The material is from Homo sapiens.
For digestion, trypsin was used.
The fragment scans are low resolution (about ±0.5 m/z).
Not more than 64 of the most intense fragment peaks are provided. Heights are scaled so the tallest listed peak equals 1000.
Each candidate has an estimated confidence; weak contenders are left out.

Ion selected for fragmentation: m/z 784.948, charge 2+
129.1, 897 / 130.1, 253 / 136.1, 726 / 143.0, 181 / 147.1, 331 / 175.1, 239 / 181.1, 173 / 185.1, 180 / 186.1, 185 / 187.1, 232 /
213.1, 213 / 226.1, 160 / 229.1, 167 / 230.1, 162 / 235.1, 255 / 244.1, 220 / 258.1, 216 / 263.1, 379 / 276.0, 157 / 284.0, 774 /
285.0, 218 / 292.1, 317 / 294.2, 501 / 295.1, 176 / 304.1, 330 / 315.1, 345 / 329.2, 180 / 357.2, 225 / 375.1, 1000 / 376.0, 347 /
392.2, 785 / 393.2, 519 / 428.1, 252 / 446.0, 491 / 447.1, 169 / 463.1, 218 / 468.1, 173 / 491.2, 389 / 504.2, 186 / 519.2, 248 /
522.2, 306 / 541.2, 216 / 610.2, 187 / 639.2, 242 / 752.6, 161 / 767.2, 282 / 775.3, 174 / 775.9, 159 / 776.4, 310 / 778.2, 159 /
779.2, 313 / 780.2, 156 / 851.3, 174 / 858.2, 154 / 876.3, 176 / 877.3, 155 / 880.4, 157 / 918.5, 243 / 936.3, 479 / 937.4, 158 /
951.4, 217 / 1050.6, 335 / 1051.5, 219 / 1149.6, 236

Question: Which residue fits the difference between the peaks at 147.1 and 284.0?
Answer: The distance between the peaks is 136.9, which fits the residue mass of histidine (H), 137.1.

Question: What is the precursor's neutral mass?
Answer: The neutral mass is 1567.881 Da, from (m/z − 1.00728) × 2.

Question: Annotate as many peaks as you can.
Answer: 147.1 (y_1) | 284.0 (y_2) | 468.1 (y_4) | 880.4 (y_9) | 951.4 (y_10) | 1050.6 (y_11) | 1149.6 (y_12) | 292.1 (b_2) | 519.2 (b_4) | 129.1 (y_1-H2O) | 392.2 (a_3) | 775.9 (precursor-H2O^2) | 1051.5 (y_11+i)

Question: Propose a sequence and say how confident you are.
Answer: YQKVVAGVANALAHK
Assignment confidence: confident
Alternative assignments: none close

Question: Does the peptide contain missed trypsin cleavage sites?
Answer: The peptide has 1, after K3.

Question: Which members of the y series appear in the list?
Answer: y1, y2, y4, y9, y10, y11 and y12.

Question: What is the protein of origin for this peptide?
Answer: Hemoglobin subunit delta (HBD, P02042), residues 131 to 145 (shared; other genes: 1).